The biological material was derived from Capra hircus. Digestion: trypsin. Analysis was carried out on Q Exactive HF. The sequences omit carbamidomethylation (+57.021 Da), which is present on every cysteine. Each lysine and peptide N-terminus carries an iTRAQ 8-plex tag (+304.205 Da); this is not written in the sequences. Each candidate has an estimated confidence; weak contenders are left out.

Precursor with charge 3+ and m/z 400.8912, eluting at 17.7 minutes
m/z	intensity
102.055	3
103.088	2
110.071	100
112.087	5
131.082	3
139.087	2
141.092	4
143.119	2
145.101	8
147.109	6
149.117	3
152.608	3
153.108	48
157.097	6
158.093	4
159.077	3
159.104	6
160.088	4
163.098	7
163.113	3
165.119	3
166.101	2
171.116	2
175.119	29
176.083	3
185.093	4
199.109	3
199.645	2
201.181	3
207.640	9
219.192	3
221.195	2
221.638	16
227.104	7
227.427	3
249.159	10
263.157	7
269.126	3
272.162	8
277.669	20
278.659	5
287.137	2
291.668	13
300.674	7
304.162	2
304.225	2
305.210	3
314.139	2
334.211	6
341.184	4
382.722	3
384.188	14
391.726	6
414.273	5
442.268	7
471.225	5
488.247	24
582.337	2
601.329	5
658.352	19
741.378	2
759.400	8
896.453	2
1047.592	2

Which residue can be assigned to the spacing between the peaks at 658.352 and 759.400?
Here the gap is 101.048, a match for threonine (T) with its residue mass of 101.048.

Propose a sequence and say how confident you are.
1. HTGISPER (prob. 99%)

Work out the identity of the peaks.
imm(E) 102.055, imm(H) 110.071, imm(R-NH3) 112.087, internal TG-CO 131.082, internal SP-CO 157.097, y1-NH3 158.093, internal TG 159.077, y1 175.119, internal SP 185.093, internal PE-CO 199.109, b1++ 221.638, internal PE 227.104, b2-H2O++ 263.157, b2++ 272.162, y2-NH3 287.137, b3-H2O++ 291.668, b3++ 300.674, y2 304.162, tag ion 305.210, y3-NH3 384.188, b5-H2O++ 391.726, a1 414.273, b1 442.268, y4-NH3 471.225, y4 488.247, b3-H2O 582.337, y5 601.329, y6 658.352, y7-H2O 741.378, y7 759.400

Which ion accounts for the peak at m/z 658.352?
For m/z 658.352, the assignment is y6: the last 6 residues (GISPER), charge 1+.

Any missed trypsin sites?
No, none.

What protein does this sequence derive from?
ubiquitinyl hydrolase 1 (USP11, A0A452F049), residues 514 to 521.

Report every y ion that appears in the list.
y1, y2, y4, y5, y6 and y7.